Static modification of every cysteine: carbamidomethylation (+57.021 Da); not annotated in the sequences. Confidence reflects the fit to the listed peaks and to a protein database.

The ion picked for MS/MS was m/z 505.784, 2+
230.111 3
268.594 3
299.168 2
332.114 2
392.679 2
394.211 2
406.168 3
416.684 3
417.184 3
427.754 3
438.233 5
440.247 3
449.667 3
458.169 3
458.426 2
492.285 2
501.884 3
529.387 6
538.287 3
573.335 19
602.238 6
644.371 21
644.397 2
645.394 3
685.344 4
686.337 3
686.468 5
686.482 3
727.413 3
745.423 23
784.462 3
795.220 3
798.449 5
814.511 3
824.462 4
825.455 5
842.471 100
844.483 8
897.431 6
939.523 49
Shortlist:
1) APPTAGILDR, 0.99
Chemical formula: C44H75N13O14 | Calculated mass: 1009.5556 Da | Matched intensity: 68% | Cleavages seen: 5 of 9 | Residues whose order the peaks leave open: G6-R10
Explained peaks: int TAG = 230.11, b5+ = 438.23, int PTAGI = 440.25, y5+ = 573.34, y6+ = 644.37, y7-H2O+ = 727.41, y7+ = 745.42, y8-H2O+ = 824.46, y8+ = 842.47, y9+ = 939.52

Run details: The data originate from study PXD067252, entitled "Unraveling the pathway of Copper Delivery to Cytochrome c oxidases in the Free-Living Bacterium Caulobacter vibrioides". Sample organism: Caulobacter vibrioides NA1000. Sample conditions: strain: NA1000; material: whole cells. Protein digestion was performed with trypsin. Spectrometer: timsTOF Pro.